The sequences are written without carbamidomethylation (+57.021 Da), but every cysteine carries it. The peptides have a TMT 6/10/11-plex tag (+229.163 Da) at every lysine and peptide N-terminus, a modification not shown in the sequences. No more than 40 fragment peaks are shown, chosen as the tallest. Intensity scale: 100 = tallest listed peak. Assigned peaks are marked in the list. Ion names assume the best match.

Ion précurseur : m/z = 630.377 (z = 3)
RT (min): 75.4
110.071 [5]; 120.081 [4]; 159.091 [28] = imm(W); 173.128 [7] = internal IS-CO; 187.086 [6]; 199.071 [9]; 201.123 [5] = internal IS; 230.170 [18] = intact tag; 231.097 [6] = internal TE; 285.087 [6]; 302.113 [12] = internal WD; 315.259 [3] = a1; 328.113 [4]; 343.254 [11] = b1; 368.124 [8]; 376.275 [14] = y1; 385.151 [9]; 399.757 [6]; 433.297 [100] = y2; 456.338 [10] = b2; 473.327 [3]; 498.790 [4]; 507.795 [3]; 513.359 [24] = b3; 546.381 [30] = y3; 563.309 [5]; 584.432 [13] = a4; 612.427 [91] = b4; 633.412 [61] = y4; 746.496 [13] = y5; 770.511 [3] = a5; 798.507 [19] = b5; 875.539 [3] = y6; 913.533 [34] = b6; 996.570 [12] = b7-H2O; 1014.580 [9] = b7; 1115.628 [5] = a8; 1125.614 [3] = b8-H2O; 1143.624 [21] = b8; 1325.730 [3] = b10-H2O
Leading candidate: ILGVWDTEISLGK - 99%
Modified residues: only the fixed ones | Chemical formula: C82[13C]8H147N17[15N]2O24 | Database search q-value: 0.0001 | From protein: Retroviral-like aspartic protease 1 (Asprv1, Q09PK2) | Measured neutral mass: 1888.109 Da | Residues the ladder does not order: none

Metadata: Taxon: Mus musculus. The digesting enzyme was trypsin. How were the spectra acquired? On Orbitrap Exploris 240, using HCD.